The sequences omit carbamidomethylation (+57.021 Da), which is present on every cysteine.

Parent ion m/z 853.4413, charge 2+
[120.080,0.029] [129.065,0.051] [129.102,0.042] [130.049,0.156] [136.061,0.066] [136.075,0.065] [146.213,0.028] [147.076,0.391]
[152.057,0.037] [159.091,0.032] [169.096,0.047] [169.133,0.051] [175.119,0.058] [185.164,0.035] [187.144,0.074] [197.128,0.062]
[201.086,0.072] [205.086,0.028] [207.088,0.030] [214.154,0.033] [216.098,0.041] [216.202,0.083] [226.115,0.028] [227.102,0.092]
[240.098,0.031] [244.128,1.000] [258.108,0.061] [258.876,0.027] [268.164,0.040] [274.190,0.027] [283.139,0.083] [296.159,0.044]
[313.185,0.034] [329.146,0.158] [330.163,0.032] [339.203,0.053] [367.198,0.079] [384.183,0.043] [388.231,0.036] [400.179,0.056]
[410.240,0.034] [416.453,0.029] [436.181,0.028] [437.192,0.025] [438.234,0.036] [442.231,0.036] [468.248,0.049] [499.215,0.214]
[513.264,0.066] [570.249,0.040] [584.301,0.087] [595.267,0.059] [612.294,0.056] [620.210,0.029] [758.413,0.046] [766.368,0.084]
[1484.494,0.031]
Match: AEQLAAPVAPANTDIPQ 0.90
Chemical formula: C74H120N20O26; Calculated monoisotopic mass: 1704.8683 Da; Error: -0.1 ppm; Bond coverage: 7 of 16; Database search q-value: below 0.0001; Measured neutral mass: 1704.868 Da
Fragment matches: y2 (244.128), y1 (147.076), internal-PANTD (499.215), b3 (329.146), y1-NH3 (130.049), y2-NH3 (227.102), b6 (584.301), internal-PAN (283.139), b2 (201.086), b5 (513.264), internal-PV (197.128), internal-EQ (258.108), internal-PANTDI (612.294), y3-H2O (339.203), internal-PV-CO (169.133), y1-H2O (129.065), internal-AP (169.096), internal-NT (216.098), internal-APV (268.164), b4 (442.231), internal-QLA (313.185), internal-TDI (330.163), internal-EQ-H2O (240.098)

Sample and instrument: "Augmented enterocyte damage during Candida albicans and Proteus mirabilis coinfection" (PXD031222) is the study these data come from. Organisms in this study: Candida albicans and Proteus mirabilis HI4320. Sample conditions: strain: HI4320; medium: KBM cell culture medium; treatment: none (unconditioned medium); time: 5 h. Protein digestion was performed with trypsin. Recorded on Q Exactive HF.